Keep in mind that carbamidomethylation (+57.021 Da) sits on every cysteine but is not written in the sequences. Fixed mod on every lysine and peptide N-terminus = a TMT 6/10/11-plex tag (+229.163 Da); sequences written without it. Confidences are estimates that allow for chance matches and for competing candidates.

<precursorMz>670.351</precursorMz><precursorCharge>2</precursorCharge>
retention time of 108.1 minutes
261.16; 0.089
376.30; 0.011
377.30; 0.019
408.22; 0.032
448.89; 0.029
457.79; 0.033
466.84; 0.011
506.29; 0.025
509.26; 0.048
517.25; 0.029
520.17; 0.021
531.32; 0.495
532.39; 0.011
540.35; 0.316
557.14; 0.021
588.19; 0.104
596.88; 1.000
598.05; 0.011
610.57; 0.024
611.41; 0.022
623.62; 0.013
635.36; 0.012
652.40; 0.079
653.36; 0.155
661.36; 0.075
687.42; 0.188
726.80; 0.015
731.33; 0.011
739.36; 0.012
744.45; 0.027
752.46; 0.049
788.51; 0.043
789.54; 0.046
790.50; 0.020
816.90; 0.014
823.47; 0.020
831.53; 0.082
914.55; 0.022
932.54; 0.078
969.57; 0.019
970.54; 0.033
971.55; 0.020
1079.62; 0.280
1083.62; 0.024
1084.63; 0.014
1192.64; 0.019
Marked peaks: 261.16 y2, 408.22 y3, 509.26 y4, 653.36 y6, 752.46 y7, 823.47 y8, 517.25 b3, 588.19 b4, 687.42 b5, 744.45 b6, 831.53 b7, 932.54 b8, 1079.62 b9, 1192.64 b10, 635.36 y6-H2O, 914.55 b8-H2O, 661.36 parent-H2O^2
Potential peptides:
1. GTEAVGSTFLE (confidence 99%)
Modified residues: only the fixed ones
Calculated monoisotopic mass: 1338.6870 Da
Explained intensity: 35%
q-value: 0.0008
Protein match: Alpha-1-antiproteinase (SERPINA1, P34955)
Organism: Bos taurus
Precursor neutral mass: 1338.687 Da
Order taken from the database: G1-E3

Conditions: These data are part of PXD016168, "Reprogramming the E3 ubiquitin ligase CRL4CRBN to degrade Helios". Organism: Homo sapiens. Peptides were generated by digestion with trypsin. Acquisition: CID on Orbitrap Fusion Lumos. Fragments were measured at unit resolution, so match them within 0.5 m/z.